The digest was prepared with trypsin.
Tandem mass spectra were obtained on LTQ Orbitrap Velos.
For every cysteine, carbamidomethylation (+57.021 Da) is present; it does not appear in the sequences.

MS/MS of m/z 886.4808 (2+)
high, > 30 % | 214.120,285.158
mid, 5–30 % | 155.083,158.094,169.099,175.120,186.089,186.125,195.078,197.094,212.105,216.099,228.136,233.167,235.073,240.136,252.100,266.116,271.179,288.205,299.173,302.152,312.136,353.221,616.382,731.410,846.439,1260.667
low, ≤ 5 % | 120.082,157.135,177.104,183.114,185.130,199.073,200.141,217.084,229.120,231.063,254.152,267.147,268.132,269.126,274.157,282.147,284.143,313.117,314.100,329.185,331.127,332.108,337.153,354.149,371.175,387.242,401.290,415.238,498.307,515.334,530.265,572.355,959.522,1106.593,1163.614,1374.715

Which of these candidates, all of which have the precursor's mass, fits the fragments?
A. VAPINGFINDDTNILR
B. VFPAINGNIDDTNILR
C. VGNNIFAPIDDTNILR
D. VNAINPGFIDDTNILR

Option D. Matches among the b and y ions: 7 for A, 9 for B, 8 for C and 14 for D.

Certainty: very strong
Explained peaks:
| m/z | ion |
|---|---|
| 120.082 | F immonium |
| 155.083 | int PG |
| 157.135 | int AI-CO |
| 158.094 | y1-NH3 |
| 175.120 | y1 |
| 185.130 | int AI |
| 186.089 | int NA |
| 186.125 | a2 |
| 197.094 | b2-NH3 |
| 199.073 | int DT-H2O |
| 200.141 | int IN-CO |
| 212.105 | int NP |
| 214.120 | b2 |
| 216.099 | int TN |
| 217.084 | int DT |
| 228.136 | int IN |
| 229.120 | int ID |
| 231.063 | int DD |
| 267.147 | b3-H2O |
| 268.132 | b3-NH3 |
| 269.126 | int NPG |
| 271.179 | y2-NH3 |
| 285.158 | b3 |
| 288.205 | y2 |
| 299.173 | int NAI |
| 302.152 | int PGF |
| 313.117 | int DTN-H2O |
| 329.185 | int TNI |
| 331.127 | int DTN |
| 401.290 | y3 |
| 415.238 | int PGFI |
| 498.307 | y4-NH3 |
| 515.334 | y4 |
| 530.265 | int PGFID |
| 616.382 | y5 |
| 731.410 | y6 |
| 846.439 | y7 |
| 959.522 | y8 |
| 1106.593 | y9 |
| 1163.614 | y10 |
| 1260.667 | y11 |
| 1374.715 | y12 |